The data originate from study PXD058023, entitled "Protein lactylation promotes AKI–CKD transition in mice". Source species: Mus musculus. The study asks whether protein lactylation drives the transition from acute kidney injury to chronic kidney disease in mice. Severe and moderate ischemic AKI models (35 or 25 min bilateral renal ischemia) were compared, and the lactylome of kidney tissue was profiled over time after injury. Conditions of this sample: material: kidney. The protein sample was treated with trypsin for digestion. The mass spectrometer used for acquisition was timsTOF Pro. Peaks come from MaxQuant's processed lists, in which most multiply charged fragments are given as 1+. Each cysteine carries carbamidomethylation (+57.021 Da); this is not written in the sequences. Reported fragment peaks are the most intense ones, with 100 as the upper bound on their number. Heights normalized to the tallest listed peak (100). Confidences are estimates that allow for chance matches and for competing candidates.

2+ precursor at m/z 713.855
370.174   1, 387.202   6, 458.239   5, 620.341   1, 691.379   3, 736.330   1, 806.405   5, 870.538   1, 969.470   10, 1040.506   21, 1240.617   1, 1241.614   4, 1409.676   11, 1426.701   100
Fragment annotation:
620.34	y5
691.38	y6 +A
806.41	y7 +D
969.47	y8 +Y
1040.51	y9 +A
1240.62	y10 +K[Lactyl]
387.20	b2 +WK[Lactyl]
458.24	b3 +A
736.33	b5 +YD
370.17	b2-NH3
1426.70	parent
Suggested sequence: WK[Lactyl]AYDATCLVK (90%)
Mods: lactylation on K2
Molecular formula: C65H99N15O19S
Monoisotopic mass: 1425.6962 Da
Matched intensity: 90%
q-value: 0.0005
Protein: S-formylglutathione hydrolase (Esd, Q9R0P3)
Residues the ladder does not order: T7-K11